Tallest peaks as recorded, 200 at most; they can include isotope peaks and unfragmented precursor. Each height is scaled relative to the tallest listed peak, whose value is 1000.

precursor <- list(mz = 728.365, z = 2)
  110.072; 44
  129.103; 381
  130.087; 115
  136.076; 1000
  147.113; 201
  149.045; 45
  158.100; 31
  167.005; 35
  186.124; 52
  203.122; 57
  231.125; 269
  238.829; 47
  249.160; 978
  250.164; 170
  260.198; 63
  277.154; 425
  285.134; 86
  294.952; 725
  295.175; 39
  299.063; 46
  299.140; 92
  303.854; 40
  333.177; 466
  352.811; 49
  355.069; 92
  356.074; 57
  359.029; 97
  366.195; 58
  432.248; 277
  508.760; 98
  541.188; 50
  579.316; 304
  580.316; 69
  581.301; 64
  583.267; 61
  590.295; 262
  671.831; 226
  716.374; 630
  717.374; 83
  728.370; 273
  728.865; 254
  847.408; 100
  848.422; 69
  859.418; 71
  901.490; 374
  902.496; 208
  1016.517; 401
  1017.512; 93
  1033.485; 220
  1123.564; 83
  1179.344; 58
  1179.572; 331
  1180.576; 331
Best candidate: LYYDGKHFVGEK [99%]
Formula: C69H98N16O19; Calculated mass: 1454.7194 Da; Species: Homo sapiens; Neutral mass: 1454.715 Da; Residues the ladder does not order: G5-K6
Assignments: 147.113 y1, 333.177 y3, 432.248 y4, 579.316 y5, 716.374 y6, 901.490 y8, 1016.517 y9, 508.760 y9++, 1179.572 y10, 590.295 y10++, 671.831 y11++, 277.154 b2, 1123.564 b9, 1180.576 b10, 129.103 y1-H2O, 130.087 y1-NH3, 859.418 b7-H2O, 249.160 a2, 728.370 parent++, 186.124 internal GK, 285.134 internal HF, 110.072 immonium H, 136.076 immonium Y, 250.164 a2 iso1, 580.316 y5 iso1, 717.374 y6 iso1, 728.865 parent++ iso1, 902.496 y8 iso1, 1017.512 y9 iso1

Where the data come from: Organism of origin: Homo sapiens. For digestion, trypsin was used. Fragmentation technique: HCD.